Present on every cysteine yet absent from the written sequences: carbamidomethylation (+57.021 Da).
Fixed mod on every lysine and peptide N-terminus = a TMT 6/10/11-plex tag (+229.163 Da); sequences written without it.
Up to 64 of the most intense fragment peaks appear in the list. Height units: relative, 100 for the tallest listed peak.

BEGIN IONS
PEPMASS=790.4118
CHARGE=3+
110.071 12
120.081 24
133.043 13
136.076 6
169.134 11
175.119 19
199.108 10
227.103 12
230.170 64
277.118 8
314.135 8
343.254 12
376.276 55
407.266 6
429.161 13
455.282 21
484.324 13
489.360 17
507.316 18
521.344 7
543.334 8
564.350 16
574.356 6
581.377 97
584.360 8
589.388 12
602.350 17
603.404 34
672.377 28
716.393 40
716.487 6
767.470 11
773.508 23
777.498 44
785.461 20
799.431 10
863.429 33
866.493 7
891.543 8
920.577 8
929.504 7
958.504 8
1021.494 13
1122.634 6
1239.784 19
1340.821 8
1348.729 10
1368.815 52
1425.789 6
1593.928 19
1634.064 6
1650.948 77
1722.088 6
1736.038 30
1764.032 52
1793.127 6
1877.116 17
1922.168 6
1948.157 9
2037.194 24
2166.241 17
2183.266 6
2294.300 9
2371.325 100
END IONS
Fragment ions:
* 376.276 = y1
* 489.360 = y2
* 603.404 = y3
* 716.487 = y4
* 773.508 = y5
* 920.577 = y6
* 1122.634 = y8
* 1348.729 = y10
* 455.282 = b3
* 602.350 = b4
* 716.393 = b5
* 863.429 = b6
* 1021.494 = b8
* 799.431 = b6-CH4SO
* 574.356 = a4
* 314.135 = internal-SPE
* 429.161 = internal-PESD
* 120.081 = imm F
* 230.170 = tag ion
Leading candidate: GPAFNM[+15.9949]ASPESDFGINLK
Confidence in the match: firm
Modified residues: oxidation on M6; Calculated monoisotopic mass: 2368.2139 Da; Precursor mass error: -0.1 ppm; Matched intensity: 32%; Cleavages seen: 12 of 17; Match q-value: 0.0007; Source protein: Neuroblast differentiation-associated protein AHNAK (AHNAK, Q09666); Protein positions: 5545-5562; Protein's organism: Homo sapiens; Measured neutral mass: 2368.214 Da; Residues the ladder does not order: G1-A3, A7-S8, P9-E10, S11-D12

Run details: Species: Homo sapiens. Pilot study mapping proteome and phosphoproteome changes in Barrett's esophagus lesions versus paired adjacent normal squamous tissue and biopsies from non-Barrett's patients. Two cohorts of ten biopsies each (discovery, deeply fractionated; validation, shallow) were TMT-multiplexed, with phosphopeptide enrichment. Sample details: material: esophageal biopsy; multiplexed: Barrett's esophagus, paired adjacent normal and non-Barrett's control biopsies. Cleavage enzyme: trypsin. The mass spectrometer used for acquisition was Q Exactive HF-X. Fragment peaks have been charge-reduced to 1+ wherever their charge could be determined.